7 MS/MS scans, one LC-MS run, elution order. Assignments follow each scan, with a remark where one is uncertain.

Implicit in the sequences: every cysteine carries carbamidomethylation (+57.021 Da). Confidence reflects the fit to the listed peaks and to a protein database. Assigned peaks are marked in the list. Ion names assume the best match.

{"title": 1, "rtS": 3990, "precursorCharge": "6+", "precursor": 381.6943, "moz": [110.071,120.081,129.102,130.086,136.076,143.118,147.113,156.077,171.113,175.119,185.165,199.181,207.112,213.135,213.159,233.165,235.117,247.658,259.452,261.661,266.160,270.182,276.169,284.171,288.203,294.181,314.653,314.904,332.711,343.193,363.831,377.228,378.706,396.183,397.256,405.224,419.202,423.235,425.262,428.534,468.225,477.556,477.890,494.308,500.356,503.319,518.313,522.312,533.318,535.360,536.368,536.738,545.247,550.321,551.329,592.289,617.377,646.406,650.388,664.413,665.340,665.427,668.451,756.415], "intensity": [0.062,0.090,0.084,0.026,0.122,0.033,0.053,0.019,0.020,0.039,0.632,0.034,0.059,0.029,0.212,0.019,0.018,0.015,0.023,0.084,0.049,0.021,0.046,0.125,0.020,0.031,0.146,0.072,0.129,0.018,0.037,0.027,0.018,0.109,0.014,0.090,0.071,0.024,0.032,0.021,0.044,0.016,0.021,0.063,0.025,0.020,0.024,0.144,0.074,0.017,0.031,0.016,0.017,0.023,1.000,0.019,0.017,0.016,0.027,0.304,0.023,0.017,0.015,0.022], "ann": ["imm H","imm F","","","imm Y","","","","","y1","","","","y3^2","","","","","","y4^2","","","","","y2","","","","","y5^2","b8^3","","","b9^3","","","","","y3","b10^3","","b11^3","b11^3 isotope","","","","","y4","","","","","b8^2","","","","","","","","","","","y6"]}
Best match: (+27.99)-SRHEEHERPPFVAYPHLR
Chance of being right: 0.30
Other candidates: S(+27.99)RHEEHERPPFVAYPHLR (0.10)
Too few site-determining ions to place the modification firmly.
Precursor neutral mass: 2284.122 Da

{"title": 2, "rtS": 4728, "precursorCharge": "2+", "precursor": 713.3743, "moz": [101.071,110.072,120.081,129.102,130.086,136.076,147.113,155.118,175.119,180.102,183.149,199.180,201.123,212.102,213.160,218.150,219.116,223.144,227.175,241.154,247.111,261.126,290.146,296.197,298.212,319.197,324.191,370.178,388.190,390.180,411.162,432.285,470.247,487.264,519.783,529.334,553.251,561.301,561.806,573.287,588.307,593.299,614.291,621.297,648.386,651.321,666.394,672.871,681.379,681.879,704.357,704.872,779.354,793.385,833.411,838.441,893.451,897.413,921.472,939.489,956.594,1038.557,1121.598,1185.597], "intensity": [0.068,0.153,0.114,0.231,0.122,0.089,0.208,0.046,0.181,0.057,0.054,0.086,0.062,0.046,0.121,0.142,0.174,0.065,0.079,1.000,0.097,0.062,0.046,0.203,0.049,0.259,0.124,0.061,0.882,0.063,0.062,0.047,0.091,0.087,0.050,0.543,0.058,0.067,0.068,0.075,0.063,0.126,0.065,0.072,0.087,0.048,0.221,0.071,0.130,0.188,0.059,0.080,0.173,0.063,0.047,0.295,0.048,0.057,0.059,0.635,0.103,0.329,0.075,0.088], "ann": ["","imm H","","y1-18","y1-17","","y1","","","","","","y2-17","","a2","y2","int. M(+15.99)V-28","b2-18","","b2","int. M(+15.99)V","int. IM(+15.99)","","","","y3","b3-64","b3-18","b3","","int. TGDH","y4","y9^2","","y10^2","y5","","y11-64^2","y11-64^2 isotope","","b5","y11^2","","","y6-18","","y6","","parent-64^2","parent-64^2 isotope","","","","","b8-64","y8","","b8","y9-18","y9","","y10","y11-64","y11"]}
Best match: (+27.99)-VIM(+15.99)VTGDHPITAK
Chance of being right: 0.90
Formula: C62H104N16O20S
Precursor error: +0.5 ppm
Precursor neutral mass: 1424.734 Da
Order taken from the database: V1-I2, G6-D7

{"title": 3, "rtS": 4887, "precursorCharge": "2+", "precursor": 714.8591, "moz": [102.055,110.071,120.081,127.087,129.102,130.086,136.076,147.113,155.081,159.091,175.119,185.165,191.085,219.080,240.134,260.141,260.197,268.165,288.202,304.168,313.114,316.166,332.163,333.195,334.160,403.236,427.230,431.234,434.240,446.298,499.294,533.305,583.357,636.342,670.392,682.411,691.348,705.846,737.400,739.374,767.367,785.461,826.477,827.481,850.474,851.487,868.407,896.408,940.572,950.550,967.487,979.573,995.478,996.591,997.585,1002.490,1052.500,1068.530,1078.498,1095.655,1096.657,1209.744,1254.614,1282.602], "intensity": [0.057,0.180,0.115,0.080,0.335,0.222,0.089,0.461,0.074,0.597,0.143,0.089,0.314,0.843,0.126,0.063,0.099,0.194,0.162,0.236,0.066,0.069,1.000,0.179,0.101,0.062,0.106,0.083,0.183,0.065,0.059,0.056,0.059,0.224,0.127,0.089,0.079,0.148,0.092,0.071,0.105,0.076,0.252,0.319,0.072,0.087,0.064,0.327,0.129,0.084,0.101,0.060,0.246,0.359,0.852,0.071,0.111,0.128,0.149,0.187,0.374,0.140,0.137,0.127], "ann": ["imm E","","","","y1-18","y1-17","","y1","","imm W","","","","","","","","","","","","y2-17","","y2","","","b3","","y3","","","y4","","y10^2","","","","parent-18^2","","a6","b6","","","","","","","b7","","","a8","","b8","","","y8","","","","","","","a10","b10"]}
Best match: (+27.99)-ELRPNEEVTWK
Chance of being right: 0.65
Precursor neutral mass: 1427.704 Da

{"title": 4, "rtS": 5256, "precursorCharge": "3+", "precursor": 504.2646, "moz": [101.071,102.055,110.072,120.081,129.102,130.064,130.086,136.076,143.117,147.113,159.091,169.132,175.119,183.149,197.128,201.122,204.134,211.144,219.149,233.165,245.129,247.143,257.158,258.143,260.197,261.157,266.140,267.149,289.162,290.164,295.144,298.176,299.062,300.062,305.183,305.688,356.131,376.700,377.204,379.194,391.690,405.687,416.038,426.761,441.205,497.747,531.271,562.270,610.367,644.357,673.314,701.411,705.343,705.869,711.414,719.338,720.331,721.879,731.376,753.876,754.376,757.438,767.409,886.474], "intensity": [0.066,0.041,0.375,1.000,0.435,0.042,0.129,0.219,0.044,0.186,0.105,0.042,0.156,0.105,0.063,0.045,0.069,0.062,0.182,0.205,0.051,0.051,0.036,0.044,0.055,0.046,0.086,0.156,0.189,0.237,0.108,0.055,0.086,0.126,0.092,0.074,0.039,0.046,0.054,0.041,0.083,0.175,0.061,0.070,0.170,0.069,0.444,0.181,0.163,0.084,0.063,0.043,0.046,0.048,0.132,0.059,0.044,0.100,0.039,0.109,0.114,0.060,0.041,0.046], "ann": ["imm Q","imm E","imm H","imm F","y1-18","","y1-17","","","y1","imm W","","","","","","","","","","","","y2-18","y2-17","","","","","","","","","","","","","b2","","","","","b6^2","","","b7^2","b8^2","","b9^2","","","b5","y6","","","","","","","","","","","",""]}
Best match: HW(+31.99)LFGHALEIQK
Chance of being right: 0.85
Formula: C71H103N19O18
Precursor error: -0.6 ppm
Protein's organism: Mus musculus
Precursor neutral mass: 1509.772 Da
Order taken from the database: H1-W2, L3-G5, I10-Q11

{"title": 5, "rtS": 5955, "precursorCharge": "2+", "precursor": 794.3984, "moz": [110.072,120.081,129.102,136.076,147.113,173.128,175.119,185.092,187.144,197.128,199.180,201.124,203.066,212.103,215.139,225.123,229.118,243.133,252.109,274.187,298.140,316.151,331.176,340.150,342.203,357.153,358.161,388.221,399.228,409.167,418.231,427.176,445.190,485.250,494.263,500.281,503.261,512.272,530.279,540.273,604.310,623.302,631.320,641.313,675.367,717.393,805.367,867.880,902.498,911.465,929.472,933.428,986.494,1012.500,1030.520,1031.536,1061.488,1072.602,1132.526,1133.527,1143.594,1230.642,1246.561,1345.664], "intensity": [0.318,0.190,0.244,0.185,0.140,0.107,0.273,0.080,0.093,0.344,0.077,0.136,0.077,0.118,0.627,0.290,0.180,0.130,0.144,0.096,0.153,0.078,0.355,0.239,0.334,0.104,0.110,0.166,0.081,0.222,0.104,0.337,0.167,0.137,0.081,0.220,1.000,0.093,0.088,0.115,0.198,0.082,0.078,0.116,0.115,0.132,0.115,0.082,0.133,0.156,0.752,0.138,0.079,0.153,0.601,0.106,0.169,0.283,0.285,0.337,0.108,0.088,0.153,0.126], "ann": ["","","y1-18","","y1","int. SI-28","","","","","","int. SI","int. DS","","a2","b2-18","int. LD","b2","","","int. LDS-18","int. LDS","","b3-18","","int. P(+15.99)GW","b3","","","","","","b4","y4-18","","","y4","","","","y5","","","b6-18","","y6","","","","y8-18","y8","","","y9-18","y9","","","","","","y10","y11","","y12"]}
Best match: ELDSITPDITP(+15.99)GWK
Chance of being right: 0.65
Other candidates: ELDSITPDITPGW(+15.99)K (0.05)
Too few site-determining ions to place the modification firmly.
Precursor neutral mass: 1586.782 Da

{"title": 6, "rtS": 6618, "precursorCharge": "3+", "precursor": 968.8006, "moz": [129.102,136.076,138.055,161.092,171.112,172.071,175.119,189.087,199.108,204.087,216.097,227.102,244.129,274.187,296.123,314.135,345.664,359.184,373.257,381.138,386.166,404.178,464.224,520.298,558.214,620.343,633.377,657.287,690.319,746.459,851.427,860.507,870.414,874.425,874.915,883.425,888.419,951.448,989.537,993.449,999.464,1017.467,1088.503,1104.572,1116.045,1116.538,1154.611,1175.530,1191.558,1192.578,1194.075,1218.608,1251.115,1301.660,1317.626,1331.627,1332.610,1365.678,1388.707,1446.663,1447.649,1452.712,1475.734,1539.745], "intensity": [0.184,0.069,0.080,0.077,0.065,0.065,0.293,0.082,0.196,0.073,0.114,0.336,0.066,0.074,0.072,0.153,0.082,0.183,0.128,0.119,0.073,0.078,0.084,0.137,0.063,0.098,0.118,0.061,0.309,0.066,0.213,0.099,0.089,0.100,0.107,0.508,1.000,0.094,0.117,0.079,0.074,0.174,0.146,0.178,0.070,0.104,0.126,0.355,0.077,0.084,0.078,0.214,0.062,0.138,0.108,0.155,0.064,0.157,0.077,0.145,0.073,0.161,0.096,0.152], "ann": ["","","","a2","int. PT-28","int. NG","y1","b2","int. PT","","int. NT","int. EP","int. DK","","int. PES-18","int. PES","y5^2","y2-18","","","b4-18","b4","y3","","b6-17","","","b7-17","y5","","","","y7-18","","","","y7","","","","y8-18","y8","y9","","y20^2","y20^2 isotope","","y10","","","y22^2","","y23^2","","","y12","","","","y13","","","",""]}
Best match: TSNTNGVDTILDKVDGVSAEPTPESW(+15.99)R
Chance of being right: 0.70
Precursor neutral mass: 2903.380 Da

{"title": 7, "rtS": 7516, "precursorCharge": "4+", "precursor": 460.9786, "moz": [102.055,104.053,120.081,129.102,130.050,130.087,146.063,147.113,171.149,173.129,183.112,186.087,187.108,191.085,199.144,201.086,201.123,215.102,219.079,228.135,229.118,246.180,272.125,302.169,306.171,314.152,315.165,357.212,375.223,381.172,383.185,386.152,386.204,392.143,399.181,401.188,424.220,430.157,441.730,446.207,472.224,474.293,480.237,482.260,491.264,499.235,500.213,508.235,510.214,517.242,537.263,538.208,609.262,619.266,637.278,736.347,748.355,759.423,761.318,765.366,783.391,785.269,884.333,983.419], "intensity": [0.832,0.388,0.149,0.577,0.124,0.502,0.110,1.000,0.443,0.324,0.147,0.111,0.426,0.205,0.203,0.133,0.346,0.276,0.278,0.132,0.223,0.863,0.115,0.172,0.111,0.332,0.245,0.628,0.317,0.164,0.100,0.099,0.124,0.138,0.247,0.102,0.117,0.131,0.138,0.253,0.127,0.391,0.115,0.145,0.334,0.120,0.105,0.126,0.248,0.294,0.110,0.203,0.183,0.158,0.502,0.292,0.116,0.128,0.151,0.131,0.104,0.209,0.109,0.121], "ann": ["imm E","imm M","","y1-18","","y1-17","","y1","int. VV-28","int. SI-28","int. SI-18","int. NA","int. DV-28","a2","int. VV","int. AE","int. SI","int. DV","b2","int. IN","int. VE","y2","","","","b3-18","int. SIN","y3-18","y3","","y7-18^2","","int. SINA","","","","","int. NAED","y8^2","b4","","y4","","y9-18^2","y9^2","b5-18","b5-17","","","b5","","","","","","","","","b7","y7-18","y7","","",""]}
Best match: MSINAEDVVVGDLVEVK with an aluminium ion in place of three protons (+23.958 Da); the site is not settled
Chance of being right: 0.90
Protein's organism: Mus musculus
Precursor neutral mass: 1839.885 Da

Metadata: The sample derives from Mus musculus. The sample: genotype: wild type; material: kidney; extract: integral membrane fraction (carbonate-extracted); time: adult. Digested with trypsin.